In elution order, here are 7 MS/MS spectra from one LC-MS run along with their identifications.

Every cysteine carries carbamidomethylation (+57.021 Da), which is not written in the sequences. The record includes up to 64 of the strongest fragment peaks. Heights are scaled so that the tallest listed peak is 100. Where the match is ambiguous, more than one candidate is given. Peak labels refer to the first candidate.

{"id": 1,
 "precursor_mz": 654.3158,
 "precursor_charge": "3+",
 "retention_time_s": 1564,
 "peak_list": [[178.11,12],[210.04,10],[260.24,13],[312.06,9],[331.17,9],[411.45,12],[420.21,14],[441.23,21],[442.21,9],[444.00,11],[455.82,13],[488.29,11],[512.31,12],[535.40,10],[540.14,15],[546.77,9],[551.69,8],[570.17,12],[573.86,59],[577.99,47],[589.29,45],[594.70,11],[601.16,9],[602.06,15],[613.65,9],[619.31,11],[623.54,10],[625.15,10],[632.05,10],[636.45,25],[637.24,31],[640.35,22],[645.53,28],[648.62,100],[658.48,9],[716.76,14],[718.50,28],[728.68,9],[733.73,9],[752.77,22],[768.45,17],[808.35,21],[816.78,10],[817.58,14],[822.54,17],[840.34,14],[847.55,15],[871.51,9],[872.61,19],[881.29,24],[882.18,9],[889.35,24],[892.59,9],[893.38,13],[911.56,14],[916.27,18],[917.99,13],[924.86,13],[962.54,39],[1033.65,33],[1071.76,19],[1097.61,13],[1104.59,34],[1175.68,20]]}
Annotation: 260.24 = y2 +LK, 488.29 = y4 +VE, 589.29 = y5 +T, 718.50 = y6 +E, 847.55 = y7 +E, 962.54 = y8 +D, 1033.65 = y9 +A, 1104.59 = y10 +A, 1175.68 = y11 +A, 752.77 = y14++ +AEK, 658.48 = b6, 441.23 = b4-NH3, 512.31 = b5-NH3, 640.35 = b6-H2O, 768.45 = b7-H2O, 455.82 = b9-H2O++, 648.62 = p-H2O+++
Peptide matches: {"QAEEAEKAAADEETVELK": "99%"}
Modified residues: none
Intensity explained: 39%

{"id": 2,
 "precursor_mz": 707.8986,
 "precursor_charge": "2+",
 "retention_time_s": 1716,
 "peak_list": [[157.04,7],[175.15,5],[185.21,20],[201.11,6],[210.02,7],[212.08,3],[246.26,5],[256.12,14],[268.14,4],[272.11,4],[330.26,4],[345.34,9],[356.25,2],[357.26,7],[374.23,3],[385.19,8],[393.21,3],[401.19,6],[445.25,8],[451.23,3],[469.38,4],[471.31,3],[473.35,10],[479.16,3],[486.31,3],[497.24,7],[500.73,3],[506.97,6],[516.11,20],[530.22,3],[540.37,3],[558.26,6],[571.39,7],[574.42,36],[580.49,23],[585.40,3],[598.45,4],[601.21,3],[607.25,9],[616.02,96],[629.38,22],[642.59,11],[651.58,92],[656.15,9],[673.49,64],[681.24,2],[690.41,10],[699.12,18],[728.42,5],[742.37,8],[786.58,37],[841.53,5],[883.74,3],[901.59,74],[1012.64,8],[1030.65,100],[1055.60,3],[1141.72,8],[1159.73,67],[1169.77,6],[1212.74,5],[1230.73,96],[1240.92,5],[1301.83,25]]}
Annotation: 175.15 = y1 +R, 246.26 = y2 +A, 345.34 = y3 +V, 473.35 = y4 +K, 574.42 = y5 +T, 673.49 = y6 +V, 786.58 = y7 +I, 901.59 = y8 +D, 1030.65 = y9 +E, 516.11 = y9++, 1159.73 = y10 +E, 580.49 = y10++, 1230.73 = y11 +A, 616.02 = y11++, 1301.83 = y12 +A, 651.58 = y12++, 185.21 = b2 +IA, 256.12 = b3 +A, 385.19 = b4 +E, 629.38 = b6 +ED, 742.37 = b7 +I, 841.53 = b8 +V, 1169.77 = b11 +TKV, 883.74 = y8-H2O, 1012.64 = y9-H2O, 642.59 = y12-H2O++, 497.24 = b5-NH3, 357.26 = a4, 486.31 = a5, 699.12 = p-H2O++
Peptide matches: {"IAAEEDIVTKVAR": "99%"}
Modified residues: none
Intensity explained: 85%

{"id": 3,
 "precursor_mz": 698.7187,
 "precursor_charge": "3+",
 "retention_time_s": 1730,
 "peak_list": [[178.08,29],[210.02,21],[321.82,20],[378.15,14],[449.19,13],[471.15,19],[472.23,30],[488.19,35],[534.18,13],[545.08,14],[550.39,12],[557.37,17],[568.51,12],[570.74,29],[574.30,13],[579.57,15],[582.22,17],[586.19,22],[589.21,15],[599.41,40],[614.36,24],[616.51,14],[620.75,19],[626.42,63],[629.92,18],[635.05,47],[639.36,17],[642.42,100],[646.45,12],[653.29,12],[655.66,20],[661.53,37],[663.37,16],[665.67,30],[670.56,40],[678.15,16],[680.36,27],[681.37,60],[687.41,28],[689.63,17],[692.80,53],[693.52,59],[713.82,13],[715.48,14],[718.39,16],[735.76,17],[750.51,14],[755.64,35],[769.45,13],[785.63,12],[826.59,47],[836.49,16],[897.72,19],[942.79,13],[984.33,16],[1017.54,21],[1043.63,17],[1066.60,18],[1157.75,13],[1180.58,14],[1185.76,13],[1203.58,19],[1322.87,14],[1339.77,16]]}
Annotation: 642.42 = y5, 321.82 = y5++, 755.64 = y6 +L, 826.59 = y7 +A, 635.05 = b12++, 1339.77 = b13 +A, 670.56 = b13++, 661.53 = b13-H2O++, 897.72 = y8 or b8, 692.80 = p-H2O+++
Peptide matches: {"QGNNIRLTADNAALPEKLR": "90%"}
Modified residues: none
Intensity explained: 27%

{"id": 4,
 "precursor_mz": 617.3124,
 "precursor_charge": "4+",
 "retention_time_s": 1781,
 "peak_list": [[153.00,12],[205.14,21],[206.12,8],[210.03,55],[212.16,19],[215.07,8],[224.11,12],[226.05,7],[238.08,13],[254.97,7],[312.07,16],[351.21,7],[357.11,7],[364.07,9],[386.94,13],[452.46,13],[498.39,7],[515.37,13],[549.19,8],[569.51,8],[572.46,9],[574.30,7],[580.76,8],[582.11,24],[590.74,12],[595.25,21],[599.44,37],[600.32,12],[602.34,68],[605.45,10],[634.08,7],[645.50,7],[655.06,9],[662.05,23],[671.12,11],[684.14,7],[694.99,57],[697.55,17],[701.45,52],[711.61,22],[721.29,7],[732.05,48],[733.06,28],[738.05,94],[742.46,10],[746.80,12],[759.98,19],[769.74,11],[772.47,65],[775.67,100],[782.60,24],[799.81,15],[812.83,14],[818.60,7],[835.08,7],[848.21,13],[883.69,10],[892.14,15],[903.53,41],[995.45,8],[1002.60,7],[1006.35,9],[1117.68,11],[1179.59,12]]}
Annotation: 515.37 = y4, 602.34 = y5 +S, 701.45 = y6 +V, 351.21 = y6++, 772.47 = y7 +A, 386.94 = y7++, 903.53 = y8 +M, 452.46 = y8++, 1002.60 = y9 +V, 1117.68 = y10 +D, 892.14 = y16++, 595.25 = y16+++, 671.12 = y18+++ +ID, 694.99 = y19+++ +A, 738.05 = y20+++ +E, 775.67 = y21+++ +L, 569.51 = b6, 782.60 = b15++, 848.21 = b16++ +M, 883.69 = b17++ +A, 226.05 = y2-H2O, 498.39 = y4-NH3, 238.08 = b3-H2O, 1006.35 = y18++ or b10
Peptide matches: {"AALEAIDHKGDDLDVMAVSDRPK": "99%"}
Modified residues: none
Intensity explained: 54%

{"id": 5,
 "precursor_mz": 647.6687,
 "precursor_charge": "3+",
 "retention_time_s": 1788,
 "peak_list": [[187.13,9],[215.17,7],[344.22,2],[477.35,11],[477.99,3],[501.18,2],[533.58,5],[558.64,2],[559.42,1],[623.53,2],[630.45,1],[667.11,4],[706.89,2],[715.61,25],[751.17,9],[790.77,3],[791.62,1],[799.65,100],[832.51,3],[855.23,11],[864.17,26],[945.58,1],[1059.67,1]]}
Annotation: 667.11 = y11++, 715.61 = y12++ +P, 477.35 = y12+++, 751.17 = y13++ +A, 501.18 = y13+++, 799.65 = y14++ +P, 864.17 = y15++ +E, 215.17 = b2 +TL, 344.22 = b3 +E, 477.99 = b9++, 187.13 = a2, 855.23 = y15-H2O++ or y15-NH3++
Peptide matches: {"TLEPAPSEEEAERITLR": "90%"}
Modified residues: none
Intensity explained: 90%

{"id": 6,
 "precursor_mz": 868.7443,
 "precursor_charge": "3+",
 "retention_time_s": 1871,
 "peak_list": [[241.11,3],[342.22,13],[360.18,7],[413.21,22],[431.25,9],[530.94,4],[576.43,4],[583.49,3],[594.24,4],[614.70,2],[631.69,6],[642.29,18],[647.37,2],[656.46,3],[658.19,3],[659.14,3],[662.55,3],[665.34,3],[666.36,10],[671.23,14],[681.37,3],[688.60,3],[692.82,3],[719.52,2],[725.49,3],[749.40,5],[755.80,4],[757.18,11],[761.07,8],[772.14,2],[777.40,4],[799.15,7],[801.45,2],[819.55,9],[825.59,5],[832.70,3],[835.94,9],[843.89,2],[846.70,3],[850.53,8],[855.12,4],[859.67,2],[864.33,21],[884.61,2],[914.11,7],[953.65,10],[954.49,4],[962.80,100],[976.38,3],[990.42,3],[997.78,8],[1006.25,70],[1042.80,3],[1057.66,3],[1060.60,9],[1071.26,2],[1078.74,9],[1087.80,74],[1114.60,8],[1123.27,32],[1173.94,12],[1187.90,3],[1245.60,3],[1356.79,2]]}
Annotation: 1060.60 = y9, 530.94 = y9++, 688.60 = y12++ +LSD, 757.18 = y13++ +H, 864.33 = y15++ +SQ, 914.11 = y16++ +V, 962.80 = y17++ +P, 642.29 = y17+++, 1006.25 = y18++ +S, 671.23 = y18+++, 1087.80 = y19++ +Y, 1123.27 = y20++ +A, 1173.94 = y21++ +T, 360.18 = b3 +[Acetyl]-SET, 431.25 = b4 +A, 594.24 = b5 +Y, 681.37 = b6 +S, 801.45 = y7-NH3, 953.65 = y17-H2O++, 1078.74 = y19-H2O++, 241.11 = b2-H2O, 342.22 = b3-H2O, 413.21 = b4-H2O
Peptide matches: {"[Acetyl]-SETAYSPVSQHLSDIETAREEGR": "99%"}
Modified residues: acetylation on the N-terminus
Intensity explained: 73%

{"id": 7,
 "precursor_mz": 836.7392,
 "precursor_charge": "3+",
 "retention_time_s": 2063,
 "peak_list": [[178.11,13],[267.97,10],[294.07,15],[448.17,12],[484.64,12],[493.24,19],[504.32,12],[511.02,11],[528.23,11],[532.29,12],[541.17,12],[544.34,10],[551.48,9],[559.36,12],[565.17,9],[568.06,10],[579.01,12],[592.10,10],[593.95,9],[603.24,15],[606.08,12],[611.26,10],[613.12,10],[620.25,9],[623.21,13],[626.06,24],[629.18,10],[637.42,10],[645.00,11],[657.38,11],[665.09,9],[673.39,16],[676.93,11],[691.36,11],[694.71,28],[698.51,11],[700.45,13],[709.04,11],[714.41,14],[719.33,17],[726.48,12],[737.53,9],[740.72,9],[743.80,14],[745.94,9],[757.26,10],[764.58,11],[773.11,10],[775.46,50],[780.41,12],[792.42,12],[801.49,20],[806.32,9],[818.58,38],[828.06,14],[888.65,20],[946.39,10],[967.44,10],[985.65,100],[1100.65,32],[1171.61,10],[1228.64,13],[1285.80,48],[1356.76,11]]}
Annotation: 504.32 = y4, 775.46 = y7 +TAV, 888.65 = y8 +I, 985.65 = y9 +P, 1100.65 = y10 +D, 1171.61 = y11 +A, 1228.64 = y12 +G, 1285.80 = y13 +G, 1356.76 = y14 +A, 714.41 = y15++ +A, 620.25 = b7, 719.33 = b8 +V, 657.38 = y6-NH3, 691.36 = a8
Peptide matches: {"AFSAGADVQSM[Oxidation]AAGGADPITAVELSR": "99%"}
Modified residues: oxidation on M11
Intensity explained: 36%

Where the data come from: The sample: run type: fraction series; organism: Candidatus Nanohaloarchaeum antarcticus with Halorubrum lacusprofundi (enrichment co-culture); material: cells (whole cell protein extract); extract: SDS-PAGE gel slice, in-gel trypsin digest; fraction: gel slice above 315 kDa. Proteins were cut into peptides with trypsin. Spectrometer: Orbitrap Fusion Lumos. Fragment m/z values are accurate only to about 0.5.